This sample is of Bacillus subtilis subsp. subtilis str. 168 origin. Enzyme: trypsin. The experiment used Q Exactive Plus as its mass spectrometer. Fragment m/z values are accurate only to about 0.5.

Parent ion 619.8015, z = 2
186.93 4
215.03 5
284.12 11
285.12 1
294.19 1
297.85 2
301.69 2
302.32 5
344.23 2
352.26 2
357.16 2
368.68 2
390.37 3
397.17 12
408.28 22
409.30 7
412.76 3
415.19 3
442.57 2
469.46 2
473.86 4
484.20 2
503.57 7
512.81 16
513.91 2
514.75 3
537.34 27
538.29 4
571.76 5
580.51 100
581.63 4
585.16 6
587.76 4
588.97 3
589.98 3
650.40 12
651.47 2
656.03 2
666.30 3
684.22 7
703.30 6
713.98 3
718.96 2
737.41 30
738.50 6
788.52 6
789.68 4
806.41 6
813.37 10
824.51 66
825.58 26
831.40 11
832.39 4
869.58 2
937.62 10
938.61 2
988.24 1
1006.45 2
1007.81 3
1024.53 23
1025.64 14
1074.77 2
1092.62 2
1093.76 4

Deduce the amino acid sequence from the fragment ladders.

The precursor m/z of 619.8015 at charge 2+ translates to a neutral mass of 1237.588 Da.

y ions, from the C-terminus, starting at water plus a proton (19.018):
y2 294.19: +275.17 = a gap that fits C(+57.02) + D, or F + K/Q, or K/Q + M(+15.99) (order open)
y3 408.28: +114.09 = N
y4 537.34: +129.06 = E
y5 650.40: +113.06 = L/I
y6 737.41: +87.01 = S
y7 824.51: +87.10 = S
y8 937.62: +113.11 = L/I
y9 1024.53: +86.91 = S
Mass difference, last y ion to MH+: 214.07 = a gap that fits D + V, or L/I + T (order open)

Reading from the N-terminal end, the b series starts at a proton (1.007):
b2 215.03: +214.02 = a gap that fits D + V, or L/I + T (order open)
b3 302.32: +87.29 = S
b4 415.19: +112.87 = L/I
b(n) 831.40: +416.21 = an unread stretch
b(n) 1092.62: +261.22 = a gap that fits C(+57.02) + T, or F + N, or M(+15.99) + N (order open)
Taking water and the last b ion from MH+ leaves 127.97 = K/Q

b 1092.62 plus y 294.19 differs from the neutral mass plus two protons by 147.21 = perhaps F, or M(+15.99)

Result: <gap 214.02>SLSSLEN<gap 147.21>(K/Q), incomplete where a mass is shown. Mass does not tell L from I, so L stands for either.

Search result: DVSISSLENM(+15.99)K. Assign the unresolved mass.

Gap 214.02 -> DV (214.095)
Gap 147.21 -> M(+15.99) (147.035)
Peptide mass: 1237.586 Da (calculated).

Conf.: 99%
What each peak is: [(215.03, "b2"), (284.12, "b3-H2O"), (294.19, "y2"), (302.32, "b3"), (397.17, "b4-H2O"), (408.28, "y3"), (409.30, "y3 M+1"), (412.76, "y7++"), (415.19, "b4"), (469.46, "y8++"), (512.81, "y9++"), (537.34, "y4"), (538.29, "y4 M+1"), (650.40, "y5"), (651.47, "y5 M+1"), (737.41, "y6"), (738.50, "y6 M+1"), (806.41, "y7-H2O"), (813.37, "b8-H2O"), (824.51, "y7"), (825.58, "y7 M+1"), (831.40, "b8"), (832.39, "b8 M+1"), (937.62, "y8"), (938.61, "y8 M+1"), (1024.53, "y9"), (1025.64, "y9 M+1"), (1092.62, "b10")]